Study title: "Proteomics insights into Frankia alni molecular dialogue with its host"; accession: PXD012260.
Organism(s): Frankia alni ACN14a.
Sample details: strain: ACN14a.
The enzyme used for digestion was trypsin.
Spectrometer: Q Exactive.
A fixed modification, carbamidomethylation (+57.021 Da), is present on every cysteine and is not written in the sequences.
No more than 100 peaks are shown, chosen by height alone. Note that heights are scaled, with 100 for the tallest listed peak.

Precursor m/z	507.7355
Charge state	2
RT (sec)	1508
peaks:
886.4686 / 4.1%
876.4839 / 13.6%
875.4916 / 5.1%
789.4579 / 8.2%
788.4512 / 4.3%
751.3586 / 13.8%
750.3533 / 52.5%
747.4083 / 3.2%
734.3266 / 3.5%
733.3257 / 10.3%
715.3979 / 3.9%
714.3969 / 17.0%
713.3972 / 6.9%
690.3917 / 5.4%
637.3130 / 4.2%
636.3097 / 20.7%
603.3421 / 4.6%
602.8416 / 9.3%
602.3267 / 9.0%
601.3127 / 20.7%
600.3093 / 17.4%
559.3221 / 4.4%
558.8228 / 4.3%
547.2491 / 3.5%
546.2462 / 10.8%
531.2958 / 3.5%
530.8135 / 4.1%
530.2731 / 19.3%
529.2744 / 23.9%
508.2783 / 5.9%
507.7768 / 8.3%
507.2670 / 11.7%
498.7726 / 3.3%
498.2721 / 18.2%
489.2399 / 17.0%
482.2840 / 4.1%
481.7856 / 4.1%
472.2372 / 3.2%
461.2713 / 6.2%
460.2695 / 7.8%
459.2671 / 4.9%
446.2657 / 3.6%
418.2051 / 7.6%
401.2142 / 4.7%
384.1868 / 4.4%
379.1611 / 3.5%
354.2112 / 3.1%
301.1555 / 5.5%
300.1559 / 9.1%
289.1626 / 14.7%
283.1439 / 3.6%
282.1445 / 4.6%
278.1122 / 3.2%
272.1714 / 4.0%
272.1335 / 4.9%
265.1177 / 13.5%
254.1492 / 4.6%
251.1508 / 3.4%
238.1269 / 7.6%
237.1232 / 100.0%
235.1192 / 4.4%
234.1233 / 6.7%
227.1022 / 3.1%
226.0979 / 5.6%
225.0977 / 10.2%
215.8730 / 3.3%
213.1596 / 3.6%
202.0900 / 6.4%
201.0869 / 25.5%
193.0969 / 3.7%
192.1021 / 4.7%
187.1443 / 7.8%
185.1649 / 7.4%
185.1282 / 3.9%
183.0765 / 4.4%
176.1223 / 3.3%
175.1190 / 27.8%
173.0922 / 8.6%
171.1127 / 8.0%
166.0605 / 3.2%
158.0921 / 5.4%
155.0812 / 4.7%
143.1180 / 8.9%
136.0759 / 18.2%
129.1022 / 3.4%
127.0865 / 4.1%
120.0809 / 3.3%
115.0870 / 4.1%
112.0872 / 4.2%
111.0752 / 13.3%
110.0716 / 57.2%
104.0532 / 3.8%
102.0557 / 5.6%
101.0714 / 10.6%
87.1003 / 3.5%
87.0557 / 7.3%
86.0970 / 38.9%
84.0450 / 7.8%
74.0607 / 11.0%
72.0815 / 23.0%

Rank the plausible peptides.
TYNFAENR
Assignment confidence: 99%

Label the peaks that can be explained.
175.1190 -> y1, 289.1626 -> y2, 418.2051 -> y3, 489.2399 -> y4, 636.3097 -> y5, 750.3533 -> y6, 265.1177 -> b2, 379.1611 -> b3, 158.0921 -> y1-NH3, 272.1335 -> y2-NH3, 733.3257 -> y6-NH3, 74.0607 -> a1, 237.1232 -> a2, 84.0450 -> imm(E-H2O), 87.0557 -> imm(N), 102.0557 -> imm(E), 112.0872 -> imm(R-NH3), 120.0809 -> imm(F), 136.0759 -> imm(Y), 176.1223 -> y1 M+1, 238.1269 -> a2 M+1, 637.3130 -> y5 M+1, 734.3266 -> y6-NH3 M+1, 751.3586 -> y6 M+1

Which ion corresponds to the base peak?
m/z 237.1232 represents a2, namely the first 2 residues (TY), charge 1+, minus CO.

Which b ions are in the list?
b2 and b3.

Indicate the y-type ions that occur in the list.
y1, y2, y3, y4, y5 and y6.

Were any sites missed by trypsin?
None were missed.